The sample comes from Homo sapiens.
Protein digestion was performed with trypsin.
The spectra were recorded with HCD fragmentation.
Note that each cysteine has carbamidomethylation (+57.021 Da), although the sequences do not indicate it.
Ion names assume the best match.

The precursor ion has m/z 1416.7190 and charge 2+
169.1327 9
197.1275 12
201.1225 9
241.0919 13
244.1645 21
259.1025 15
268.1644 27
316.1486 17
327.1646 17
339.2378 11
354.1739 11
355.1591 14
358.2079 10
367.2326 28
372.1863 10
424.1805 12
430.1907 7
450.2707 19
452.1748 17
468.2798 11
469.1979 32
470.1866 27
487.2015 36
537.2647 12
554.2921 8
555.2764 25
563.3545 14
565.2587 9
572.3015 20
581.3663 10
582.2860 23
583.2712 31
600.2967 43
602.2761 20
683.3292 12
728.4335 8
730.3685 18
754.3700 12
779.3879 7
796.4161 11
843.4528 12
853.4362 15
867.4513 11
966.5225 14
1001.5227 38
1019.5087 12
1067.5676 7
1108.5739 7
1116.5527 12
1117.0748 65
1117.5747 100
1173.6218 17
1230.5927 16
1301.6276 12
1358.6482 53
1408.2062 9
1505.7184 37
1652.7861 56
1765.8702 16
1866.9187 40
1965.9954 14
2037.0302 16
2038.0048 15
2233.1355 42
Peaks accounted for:
| m/z | ion |
|---|---|
| 244.1645 | y2 |
| 358.2079 | y3 |
| 602.2761 | y5 |
| 730.3685 | y6 |
| 843.4528 | y7 |
| 1001.5227 | y9 |
| 1116.5527 | y10 |
| 1230.5927 | y11 |
| 1301.6276 | y12 |
| 1358.6482 | y13 |
| 1505.7184 | y14 |
| 1652.7861 | y15 |
| 1765.8702 | y16 |
| 1866.9187 | y17 |
| 1965.9954 | y18 |
| 2037.0302 | y19 |
| 2233.1355 | y21 |
| 1117.0748 | y21^2+ |
| 259.1025 | b3 |
| 372.1863 | b4 |
| 600.2967 | b6 |
| 796.4161 | b8 |
| 867.4513 | b9 |
| 966.5225 | b10 |
| 1067.5676 | b11 |
| 241.0919 | b3-H2O |
| 354.1739 | b4-H2O |
| 355.1591 | b4-NH3 |
| 469.1979 | b5-H2O |
| 470.1866 | b5-NH3 |
| 582.2860 | b6-H2O |
| 583.2712 | b6-NH3 |
| 779.3879 | b8-NH3 |
| 572.3015 | a6 |
| 1408.2062 | precursor-NH3^2+ |
| 169.1327 | PV-CO internal |
| 197.1275 | PV internal |
| 201.1225 | SL internal |
| 268.1644 | PVA internal |
| 316.1486 | SLD internal |
| 367.2326 | PVAV internal |
| 430.1907 | NSLD internal |
| 468.2798 | PVAVT internal |
| 581.3663 | PVAVTI internal |
| 1117.5747 | y21^2+ M+1 |
Interpretation: GNSLDIPVAVTIFFGANDSALKDENPK, probability 0.99
Modified residues: none; Intensity explained: 79%; Source protein: Isoamyl acetate-hydrolyzing esterase 1 homolog (IAH1, Q2TAA2); Neutral mass: 2831.423 Da